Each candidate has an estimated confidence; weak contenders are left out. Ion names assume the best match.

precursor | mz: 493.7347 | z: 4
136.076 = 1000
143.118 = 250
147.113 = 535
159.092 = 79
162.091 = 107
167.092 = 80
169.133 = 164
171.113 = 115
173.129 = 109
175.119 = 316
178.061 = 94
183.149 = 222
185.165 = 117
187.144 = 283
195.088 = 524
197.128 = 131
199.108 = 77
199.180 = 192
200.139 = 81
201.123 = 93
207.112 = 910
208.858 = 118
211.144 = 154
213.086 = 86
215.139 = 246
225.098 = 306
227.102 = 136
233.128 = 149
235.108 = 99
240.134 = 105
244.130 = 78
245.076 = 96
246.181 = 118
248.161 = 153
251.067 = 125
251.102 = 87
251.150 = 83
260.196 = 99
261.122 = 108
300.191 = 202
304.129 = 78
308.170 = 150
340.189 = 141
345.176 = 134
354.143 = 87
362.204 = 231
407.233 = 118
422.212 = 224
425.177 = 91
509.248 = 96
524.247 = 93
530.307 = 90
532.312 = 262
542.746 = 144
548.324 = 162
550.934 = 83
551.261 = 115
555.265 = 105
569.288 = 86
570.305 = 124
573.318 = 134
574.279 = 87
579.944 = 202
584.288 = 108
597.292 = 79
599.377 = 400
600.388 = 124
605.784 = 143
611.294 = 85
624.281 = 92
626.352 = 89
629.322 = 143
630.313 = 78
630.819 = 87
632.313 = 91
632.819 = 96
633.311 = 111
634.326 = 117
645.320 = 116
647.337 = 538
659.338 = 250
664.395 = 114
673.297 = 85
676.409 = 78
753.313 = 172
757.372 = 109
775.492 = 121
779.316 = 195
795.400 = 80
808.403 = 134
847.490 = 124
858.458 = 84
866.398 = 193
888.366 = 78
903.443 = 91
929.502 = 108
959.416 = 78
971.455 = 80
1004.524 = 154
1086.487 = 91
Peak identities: 136.076 [immonium Y]; 147.113 [y1]; 197.128 [y3²⁺]; 207.112 [a2]; 235.108 [b2]; 246.181 [y2]; 304.129 [b3-H2O]; 354.143 [internal-SHE]; 425.177 [internal-SHEA]; 530.307 [y4]; 550.934 [y13³⁺]; 579.944 [y14³⁺]; 757.372 [y12²⁺]; 808.403 [y6]; 971.455 [y7]; 1086.487 [y8]
Possible sequences:
- SFSHEAVKDYYDHFVK - 0.99
Chemical formula: C92H126N22O27
Monoisotopic mass: 1970.9163 Da
Precursor error: -3.3 ppm
Share of listed intensity explained: 24%
Backbone bonds with an ion: 10 of 15
Precursor neutral mass: 1970.910 Da
Probably co-isolated: GHINSDEIKDTIDGLNTK, charge 4, m/z 493.25; its peaks: 195.088 [b2]; 248.161 [y2]; 308.170 [b3]; 362.204 [y3]; 422.212 [b4]; 509.248 [b5]; 647.337 [y6]; 753.313 [b7]; 866.398 [b8]

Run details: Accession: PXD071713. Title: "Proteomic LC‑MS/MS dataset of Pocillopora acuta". Sample source (organism): Pocillopora acuta. Experimental condition: material: whole larvae (pool of 10); time: stage 4 settler. The peptides result from digestion with trypsin. The measurements used Q Exactive HF as the mass spectrometer and HCD for fragmentation.